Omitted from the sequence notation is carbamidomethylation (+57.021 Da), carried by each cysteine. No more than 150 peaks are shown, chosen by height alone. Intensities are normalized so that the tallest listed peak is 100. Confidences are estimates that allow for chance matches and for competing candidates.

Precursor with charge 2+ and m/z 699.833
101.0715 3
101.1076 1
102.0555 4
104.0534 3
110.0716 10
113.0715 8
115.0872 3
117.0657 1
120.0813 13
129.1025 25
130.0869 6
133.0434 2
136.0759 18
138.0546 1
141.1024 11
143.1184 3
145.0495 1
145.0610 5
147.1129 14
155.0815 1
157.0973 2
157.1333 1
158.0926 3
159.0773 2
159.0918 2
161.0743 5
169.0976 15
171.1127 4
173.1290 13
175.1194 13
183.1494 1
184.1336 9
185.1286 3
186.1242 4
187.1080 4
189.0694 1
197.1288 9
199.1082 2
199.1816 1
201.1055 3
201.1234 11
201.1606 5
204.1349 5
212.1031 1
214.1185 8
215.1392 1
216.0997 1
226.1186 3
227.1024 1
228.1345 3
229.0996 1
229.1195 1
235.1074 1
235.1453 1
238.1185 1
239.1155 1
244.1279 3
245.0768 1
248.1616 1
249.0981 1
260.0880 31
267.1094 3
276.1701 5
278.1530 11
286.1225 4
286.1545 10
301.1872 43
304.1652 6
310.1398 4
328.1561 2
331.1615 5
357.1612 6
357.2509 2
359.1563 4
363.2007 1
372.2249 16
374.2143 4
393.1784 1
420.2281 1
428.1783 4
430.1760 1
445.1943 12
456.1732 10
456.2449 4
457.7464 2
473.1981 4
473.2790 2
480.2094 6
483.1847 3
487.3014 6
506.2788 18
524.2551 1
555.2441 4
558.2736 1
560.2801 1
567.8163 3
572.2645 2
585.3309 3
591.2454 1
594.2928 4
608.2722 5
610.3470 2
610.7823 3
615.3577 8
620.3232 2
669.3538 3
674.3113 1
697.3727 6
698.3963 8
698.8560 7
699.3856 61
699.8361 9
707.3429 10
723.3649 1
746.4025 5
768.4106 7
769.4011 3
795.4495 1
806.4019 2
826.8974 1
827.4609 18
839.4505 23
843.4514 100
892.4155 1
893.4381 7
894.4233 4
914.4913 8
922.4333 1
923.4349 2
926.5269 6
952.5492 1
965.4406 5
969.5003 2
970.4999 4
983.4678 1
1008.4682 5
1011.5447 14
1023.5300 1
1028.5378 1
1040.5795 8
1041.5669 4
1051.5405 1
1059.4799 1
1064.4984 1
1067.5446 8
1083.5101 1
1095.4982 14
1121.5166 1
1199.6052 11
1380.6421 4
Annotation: immonium Q at 101.0715; immonium K at 101.1076; immonium M at 104.0534; immonium F at 120.0813; a1 at 129.1025; y1-NH3 at 130.0869; y1 at 147.1129; a2 at 276.1701; y2 at 278.1530; b2-H2O at 286.1545; b2 at 304.1652; a3 at 363.2007; y3 at 393.1784; y4 at 480.2094; y5-NH3 at 591.2454; y5 at 608.2722; b6-H2O at 674.3113; prec++ at 699.8361; y6 at 707.3429; y7 at 806.4019; y8 at 893.4381; y9 at 1008.4682; y10 at 1095.4982; b10 at 1121.5166
Candidate: K(fo)FSDSVVQSDMK 0.90
Mods: formylation on K1
Elemental formula: C59H95N15O22S
Monoisotopic mass: 1397.6497 Da
Residues whose order the peaks leave open: K1-F2

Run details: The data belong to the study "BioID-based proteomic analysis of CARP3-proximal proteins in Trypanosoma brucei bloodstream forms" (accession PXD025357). Sample from Trypanosoma brucei. The sample: material: cells; time: bloodstream form. Digestion protease: trypsin. Spectra from Q Exactive. Fragment peaks have been charge-reduced to 1+ wherever their charge could be determined.